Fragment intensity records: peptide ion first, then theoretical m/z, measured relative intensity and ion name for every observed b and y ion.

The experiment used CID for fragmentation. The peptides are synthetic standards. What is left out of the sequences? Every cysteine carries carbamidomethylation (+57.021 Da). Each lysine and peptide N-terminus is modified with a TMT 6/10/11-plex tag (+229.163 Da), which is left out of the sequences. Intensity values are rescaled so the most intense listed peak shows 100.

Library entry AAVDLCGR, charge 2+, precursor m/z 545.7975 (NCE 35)
175.119 3 y1
232.140 2 y2
301.207 8 b1
372.244 7 b2
392.171 2 y3
471.313 9 b3
505.255 100 y4
586.340 99 b4
620.282 4 y5
699.424 11 b5
719.350 5 y6
790.388 12 y7
859.455 9 b6
916.476 6 b7

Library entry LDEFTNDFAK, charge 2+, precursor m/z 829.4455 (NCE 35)
343.254 9 b1
376.276 20 y1
447.313 13 y2
458.281 53 b2
587.324 32 b3
594.381 100 y3
709.408 10 y4
734.392 17 b4
823.451 2 y5
835.440 4 b5
924.499 21 y6
949.483 7 b6
1064.510 97 b7
1071.567 28 y7
1200.610 36 y8
1211.578 10 b8
1282.615 15 b9
1315.637 19 y9

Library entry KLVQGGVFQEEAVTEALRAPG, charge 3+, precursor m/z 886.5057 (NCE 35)
294.218 3 b1^2
350.760 6 b2^2
400.230 29 y4
464.323 18 b4^2
492.777 15 y10^2
513.314 15 y5
521.345 32 b6^2
557.299 32 y11^2
570.879 56 b7^2
584.352 32 y6
587.428 9 b1
644.413 38 b8^2
685.849 3 y13^2
700.512 12 b2
708.442 82 b9^2
713.394 32 y7
759.383 6 y14^2
772.964 94 b10^2
799.581 29 b3
808.918 6 y15^2
814.442 100 y8
837.428 79 y16^2
865.939 15 y17^2
873.004 47 b12^2
913.510 50 y9
922.538 44 b13^2
927.639 15 b4
929.968 3 y18^2
973.062 15 b14^2
984.547 59 y10
1037.583 32 b15^2
1041.682 12 b6
1073.101 44 b16^2
1113.590 41 y11
1129.643 38 b17^2
1140.750 26 b7
1207.694 59 b18^2
1242.632 82 y12
1243.213 68 b19^2
1287.819 15 b8
1370.691 12 y13
1415.877 6 b9
1517.759 15 y14
1616.828 6 y15
1730.871 3 y17

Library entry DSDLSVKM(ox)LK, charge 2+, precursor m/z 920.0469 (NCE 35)
345.197 18 b1
376.276 39 y1
432.229 5 b2
489.360 12 y2
546.864 7 y5^2
547.256 80 b3
590.380 5 y6^2
602.353 9 b7^2
636.395 5 y3
646.922 45 y7^2
660.340 14 b4
675.871 6 b8^2
704.436 7 y8^2
732.413 14 b9^2
747.372 100 b5
846.441 19 b6
993.653 14 y4
1092.722 3 y5
1179.754 11 y6
1203.698 22 b7
1292.838 36 y7
1350.734 5 b8
1407.865 2 y8
1463.818 9 b9
1494.897 10 y9

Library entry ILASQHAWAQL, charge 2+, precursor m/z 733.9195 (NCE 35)
260.160 2 y2
331.198 2 y3
343.254 7 b1
440.266 28 b6^2
456.338 3 b2
475.785 49 b7^2
517.277 5 y4
527.375 3 b3
568.824 48 b8^2
588.314 2 y5
604.343 81 b9^2
614.407 4 b4
668.372 100 b10^2
725.373 9 y6
742.466 12 b5
879.525 19 b6
940.464 1 y8
950.562 24 b7
1011.501 1 y9
1124.585 2 y10
1136.641 4 b8
1207.678 6 b9

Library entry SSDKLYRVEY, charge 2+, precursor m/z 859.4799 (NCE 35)
317.202 2 b1
404.234 2 b2
421.724 1 y6^2
495.305 2 b5^2
519.261 50 b3
566.293 5 y4
576.837 3 b6^2
600.353 67 y7^2
654.887 32 b7^2
657.866 2 y8^2
701.382 4 y9^2
704.422 13 b8^2
729.357 7 y5
768.943 100 b9^2
842.441 17 y6
876.519 3 b4
989.603 4 b5
1152.667 5 b6
1199.699 48 y7
1314.725 2 y8
1401.758 4 y9

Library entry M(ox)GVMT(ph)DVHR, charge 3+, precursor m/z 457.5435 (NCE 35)
156.593 7 y2^2
175.119 44 y1
206.127 24 y3^2
263.640 26 y4^2
312.178 43 y2
354.147 9 y5^2
377.206 23 b1
411.246 42 y3
419.668 53 y6^2
434.227 42 b2
469.202 15 y7^2
497.712 8 y8^2
526.273 32 y4
533.295 100 b3
598.756 52 b8^2
664.336 32 b4
707.287 8 y5
838.328 7 y6
845.350 2 b5
960.377 9 b6
1059.445 3 b7

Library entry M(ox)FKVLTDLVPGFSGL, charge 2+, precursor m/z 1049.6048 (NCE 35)
577.298 71 y6
655.383 10 b7^2
676.366 4 y7
711.925 14 b8^2
761.459 45 b9^2
789.451 1 y8
809.986 2 b10^2
838.497 3 b11^2
912.031 9 b12^2
955.547 8 b13^2
980.600 2 b4
984.057 2 b14^2
1093.684 2 b5
1194.732 2 b6
1309.759 8 b7
1422.843 8 b8
1521.911 100 b9

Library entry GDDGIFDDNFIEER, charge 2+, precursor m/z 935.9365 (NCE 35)
287.192 2 b1
304.162 6 y2
402.219 22 b2
433.204 2 y3
517.246 96 b3
546.288 2 y4
574.267 5 b4
687.351 11 b5
693.357 3 y5
807.400 54 y6
834.419 7 b6
922.427 25 y7
949.446 27 b7
1037.453 5 y8
1064.473 39 b8
1178.516 4 b9
1184.522 9 y9
1297.606 3 y10
1325.585 5 b10
1354.627 100 y11
1438.669 5 b11
1469.654 16 y12
1567.711 11 b12
1584.681 1 y13
1696.754 9 b13

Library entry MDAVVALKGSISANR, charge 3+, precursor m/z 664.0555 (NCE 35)
360.199 3 y3
361.211 5 b1
447.231 9 y4
476.238 43 b2
531.317 13 y8^2
547.275 15 b3
560.315 6 y5
587.859 12 y9^2
623.377 22 y10^2
643.899 49 b8^2
646.343 41 b4
647.347 14 y6
672.410 12 b9^2
704.369 24 y7
715.926 25 b10^2
722.446 16 y12^2
745.412 21 b5
757.964 100 y13^2
772.468 23 b11^2
815.478 44 y14^2
816.449 32 b6
851.502 6 b13^2
908.524 60 b14^2
929.533 7 b7
1061.626 6 y8
1174.711 3 y9
1245.748 3 y10

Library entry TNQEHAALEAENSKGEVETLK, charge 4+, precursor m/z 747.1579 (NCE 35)
331.218 2 b1
360.229 3 y4^2
376.276 42 y1
409.763 5 y5^2
420.214 36 b5^2
445.261 5 b2
455.733 31 b6^2
474.284 14 y6^2
483.629 3 y9^3
489.360 20 y2
491.251 58 b7^2
521.643 3 y10^3
547.793 36 b8^2
564.658 3 y11^3
573.319 12 b3
588.337 3 y12^3
590.407 25 y3
612.315 39 b9^2
631.351 12 y13^3
647.833 32 b10^2
661.350 17 b14^3
669.045 5 y14^3
680.357 15 b15^3
681.424 20 y8^2
692.724 15 y15^3
702.362 29 b4
712.354 32 b11^2
716.404 10 y16^3
719.450 92 y4
723.371 46 b16^3
724.940 100 y9^2
756.394 22 b17^3
762.090 7 y17^3
769.376 17 b12^2
781.961 24 y10^2
799.408 36 b18^3
805.104 5 y18^3
812.892 8 b13^2
818.518 17 y5
833.091 24 b19^3
839.421 8 b5
846.483 31 y11^2
847.790 5 y19^3
870.785 17 b20^3
882.001 31 y12^2
885.805 3 y20^3
910.458 3 b6
946.522 32 y13^2
947.561 24 y6
981.495 3 b7
991.521 5 b14^2
1003.065 22 y14^2
1004.583 22 y7
1020.032 15 b15^2
1038.583 32 y15^2
1074.102 10 y16^2
1084.553 7 b16^2
1094.579 3 b8
1134.087 10 b17^2